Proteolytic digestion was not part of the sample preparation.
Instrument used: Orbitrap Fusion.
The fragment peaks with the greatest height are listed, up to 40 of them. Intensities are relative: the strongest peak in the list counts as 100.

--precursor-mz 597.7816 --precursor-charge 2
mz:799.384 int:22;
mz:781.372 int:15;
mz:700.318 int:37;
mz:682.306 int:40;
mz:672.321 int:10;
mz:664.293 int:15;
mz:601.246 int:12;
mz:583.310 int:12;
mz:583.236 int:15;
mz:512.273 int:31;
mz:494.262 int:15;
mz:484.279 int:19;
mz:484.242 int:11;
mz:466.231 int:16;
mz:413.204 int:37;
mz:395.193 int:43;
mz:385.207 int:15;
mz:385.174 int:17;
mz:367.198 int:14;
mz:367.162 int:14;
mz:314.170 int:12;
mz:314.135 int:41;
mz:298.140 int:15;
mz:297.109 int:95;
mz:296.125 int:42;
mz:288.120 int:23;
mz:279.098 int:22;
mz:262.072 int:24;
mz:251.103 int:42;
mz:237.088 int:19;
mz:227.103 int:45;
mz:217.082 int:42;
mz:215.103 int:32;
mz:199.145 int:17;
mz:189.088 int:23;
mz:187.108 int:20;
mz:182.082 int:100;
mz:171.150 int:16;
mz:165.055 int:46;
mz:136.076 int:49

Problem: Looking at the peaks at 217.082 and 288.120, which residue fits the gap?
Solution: gap=71.038; residue=alanine (A); residue mass=71.037

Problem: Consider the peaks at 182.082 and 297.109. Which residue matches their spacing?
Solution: gap=115.027; residue=aspartate (D); residue mass=115.027

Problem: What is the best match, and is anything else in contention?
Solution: SEAPESVVVDY
Match confidence: 99%

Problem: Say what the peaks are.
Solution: 136.076 immonium Y; 171.150 internal VV-CO; 182.082 y1; 187.108 internal SV; 189.088 a2; 199.145 internal VV; 215.103 internal VD; 217.082 b2; 227.103 internal PE; 279.098 y2-H2O; 288.120 b3; 296.125 internal PES-H2O; 297.109 y2; 298.140 internal EAP; 314.135 internal PES; 314.170 internal VVD; 367.162 b4-H2O; 385.174 b4; 413.204 internal PESV; 512.273 internal PESVV; 583.236 b6-H2O; 601.246 b6; 672.321 a7; 682.306 b7-H2O; 700.318 b7; 781.372 b8-H2O; 799.384 b8